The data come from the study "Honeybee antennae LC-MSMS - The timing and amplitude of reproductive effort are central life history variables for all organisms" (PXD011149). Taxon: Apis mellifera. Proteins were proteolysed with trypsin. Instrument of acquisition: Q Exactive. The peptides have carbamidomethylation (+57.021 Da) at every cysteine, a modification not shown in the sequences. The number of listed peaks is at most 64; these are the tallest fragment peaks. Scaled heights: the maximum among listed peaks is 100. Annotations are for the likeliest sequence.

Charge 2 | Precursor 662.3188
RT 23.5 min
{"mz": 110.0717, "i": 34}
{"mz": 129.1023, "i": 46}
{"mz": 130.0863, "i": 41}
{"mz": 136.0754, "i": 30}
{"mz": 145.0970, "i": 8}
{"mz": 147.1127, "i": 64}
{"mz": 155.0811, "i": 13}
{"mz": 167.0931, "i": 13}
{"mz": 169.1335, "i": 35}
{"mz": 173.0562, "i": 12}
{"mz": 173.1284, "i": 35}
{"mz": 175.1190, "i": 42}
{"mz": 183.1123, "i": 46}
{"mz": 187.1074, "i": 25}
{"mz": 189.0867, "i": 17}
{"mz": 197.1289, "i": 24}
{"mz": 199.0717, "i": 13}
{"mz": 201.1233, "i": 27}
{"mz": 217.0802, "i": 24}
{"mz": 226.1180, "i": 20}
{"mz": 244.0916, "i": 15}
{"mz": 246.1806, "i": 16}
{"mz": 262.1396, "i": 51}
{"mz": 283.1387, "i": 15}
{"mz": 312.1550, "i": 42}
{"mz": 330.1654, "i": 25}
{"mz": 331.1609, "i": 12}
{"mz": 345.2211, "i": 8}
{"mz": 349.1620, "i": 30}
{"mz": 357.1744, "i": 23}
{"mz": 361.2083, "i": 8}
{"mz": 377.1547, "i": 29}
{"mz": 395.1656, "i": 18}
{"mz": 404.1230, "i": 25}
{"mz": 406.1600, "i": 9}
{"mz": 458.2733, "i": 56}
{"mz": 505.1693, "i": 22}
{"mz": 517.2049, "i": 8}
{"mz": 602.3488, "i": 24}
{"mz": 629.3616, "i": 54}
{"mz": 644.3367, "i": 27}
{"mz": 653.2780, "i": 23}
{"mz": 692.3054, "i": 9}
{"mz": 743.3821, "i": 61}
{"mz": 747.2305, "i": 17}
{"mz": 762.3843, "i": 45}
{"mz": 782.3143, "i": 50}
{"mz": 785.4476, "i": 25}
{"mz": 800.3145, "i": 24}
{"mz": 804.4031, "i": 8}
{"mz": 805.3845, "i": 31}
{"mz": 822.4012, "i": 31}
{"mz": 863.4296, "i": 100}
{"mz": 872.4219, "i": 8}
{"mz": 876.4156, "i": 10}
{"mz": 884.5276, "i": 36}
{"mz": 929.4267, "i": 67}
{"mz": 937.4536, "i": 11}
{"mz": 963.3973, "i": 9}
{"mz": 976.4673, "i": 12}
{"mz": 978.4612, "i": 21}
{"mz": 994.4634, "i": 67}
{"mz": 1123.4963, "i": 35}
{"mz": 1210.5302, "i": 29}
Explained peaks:
129.1023	y1-18
130.0863	y1-17
147.1127	y1
173.1284	a2
183.1123	b2-18
201.1233	b2
246.1806	y2
312.1550	b3-18
330.1654	b3
357.1744	internal NEL
404.1230	internal CNE
505.1693	internal TCNE
517.2049	internal CNEL
602.3488	y5
762.3843	y6
863.4296	y7
976.4673	y8-18
994.4634	y8
1123.4963	y9
1210.5302	y10
Proposed sequence: LSEMTCNELVK, 99%
Elemental formula: C54H94N14O20S2
Calculated mass: 1322.6210 Da
Precursor error: +1.5 ppm
Matched intensity: 40%
Bonds covered: 8 of 10
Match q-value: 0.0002
Source protein: Proteasome subunit alpha type (408986, A0A7M7R359)
Position in protein: 181-191
Probable co-eluting peptide: EAGHFEEYVDK, charge 2, m/z 662.30; its peaks: y2 262.1396, y3 361.2083, b4 395.1656, b7 800.3145, y7 929.4267